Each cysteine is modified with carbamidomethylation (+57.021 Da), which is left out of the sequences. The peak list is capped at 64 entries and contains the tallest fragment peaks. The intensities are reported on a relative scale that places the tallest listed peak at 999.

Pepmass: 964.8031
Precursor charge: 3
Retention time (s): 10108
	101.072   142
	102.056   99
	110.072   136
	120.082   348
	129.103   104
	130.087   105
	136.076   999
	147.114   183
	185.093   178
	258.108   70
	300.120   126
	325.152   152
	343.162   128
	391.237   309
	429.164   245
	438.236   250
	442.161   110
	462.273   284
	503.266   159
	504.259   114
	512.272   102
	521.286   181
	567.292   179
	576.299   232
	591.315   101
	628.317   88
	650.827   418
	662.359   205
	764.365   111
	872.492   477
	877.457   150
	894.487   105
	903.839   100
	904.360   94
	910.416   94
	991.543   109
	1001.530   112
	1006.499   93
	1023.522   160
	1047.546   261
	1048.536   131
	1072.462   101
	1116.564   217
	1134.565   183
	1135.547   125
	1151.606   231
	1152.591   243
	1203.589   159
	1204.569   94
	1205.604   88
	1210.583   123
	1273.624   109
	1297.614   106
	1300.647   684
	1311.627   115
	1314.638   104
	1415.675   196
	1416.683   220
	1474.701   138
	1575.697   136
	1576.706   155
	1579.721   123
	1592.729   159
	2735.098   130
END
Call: QALAHPYLEQYYDPSDEPIAEAPFK 99%
Precursor mass error: +7.6 ppm; Intensity explained: 76%; From protein: Mitogen-activated protein kinase 1 (MAPK1, P28482); Precursor neutral mass: 2891.387 Da; Order not fixed by the main ion series: Q1-H5, P6-L8, P18-I19, P23-F24
Fragment ions: 101.072: a1, 102.056: imm. E, 110.072: imm. H, 120.082: imm. F, 129.103: y1-H2O, 130.087: y1-NH3, 136.076: imm. Y, 147.114: y1, 185.093: PS internal, 258.108: EQ internal, 300.120: DPS internal, 391.237: y3, 429.164: PSDE internal, 442.161: YYD internal, 462.273: y4, 503.266: b5-H2O, 504.259: b5-NH3, 512.272: b9^2+, 521.286: b5, 567.292: b10-H2O^2+, 576.299: b10^2+, 591.315: y5, 650.827: y12^2+, 662.359: y6, 764.365: b7-NH3, 872.492: y8, 877.457: b8-NH3, 894.487: b8, 1001.530: y9, 1006.499: b9-NH3, 1023.522: b9, 1116.564: y10, 1134.565: b10-NH3, 1151.606: b10, 1203.589: y11, 1297.614: b11-NH3, 1300.647: y12, 1314.638: b11, 1415.675: y13, 1416.683: y13 M+1, 1575.697: b13-NH3, 1576.706: b13-NH3 M+1, 1592.729: b13

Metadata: The sample comes from Homo sapiens. Fragmentation = HCD.